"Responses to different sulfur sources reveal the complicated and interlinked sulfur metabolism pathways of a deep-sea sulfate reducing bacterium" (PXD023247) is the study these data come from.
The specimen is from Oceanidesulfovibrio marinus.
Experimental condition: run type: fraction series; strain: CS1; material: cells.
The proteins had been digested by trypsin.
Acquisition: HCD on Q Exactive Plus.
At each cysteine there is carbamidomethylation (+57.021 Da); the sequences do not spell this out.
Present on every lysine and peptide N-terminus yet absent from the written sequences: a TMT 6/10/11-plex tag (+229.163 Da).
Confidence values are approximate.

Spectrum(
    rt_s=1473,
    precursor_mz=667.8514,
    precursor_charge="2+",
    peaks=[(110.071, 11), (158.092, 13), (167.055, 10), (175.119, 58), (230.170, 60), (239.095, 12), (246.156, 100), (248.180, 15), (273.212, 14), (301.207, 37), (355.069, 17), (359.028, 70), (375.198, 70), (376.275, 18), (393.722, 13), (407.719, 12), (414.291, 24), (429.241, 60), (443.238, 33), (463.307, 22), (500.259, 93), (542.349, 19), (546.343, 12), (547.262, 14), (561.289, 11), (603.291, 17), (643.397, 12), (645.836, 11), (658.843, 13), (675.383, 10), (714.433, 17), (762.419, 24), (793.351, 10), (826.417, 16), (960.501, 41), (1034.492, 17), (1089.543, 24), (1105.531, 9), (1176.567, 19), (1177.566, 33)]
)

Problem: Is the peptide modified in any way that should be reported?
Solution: No, none.

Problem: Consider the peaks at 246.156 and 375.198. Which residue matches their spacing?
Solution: The interval measures 129.042 and matches glutamate (E), residue mass 129.043.

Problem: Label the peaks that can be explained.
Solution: y1 (175.119) | y2 (246.156) | y3 (375.198) | y7 (793.351) | y9 (1034.492) | b1 (301.207) | b2 (414.291) | b3 (542.349) | b4 (643.397) | b5 (714.433) | b7 (960.501) | b8 (1089.543) | y1-NH3 (158.092) | a1 (273.212) | precursor-H2O^2+ (658.843) | whole tag (230.170)

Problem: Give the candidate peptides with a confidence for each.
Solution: ALQTAMDEAR (prob. 0.99)

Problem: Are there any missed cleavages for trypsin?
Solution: The peptide contains none.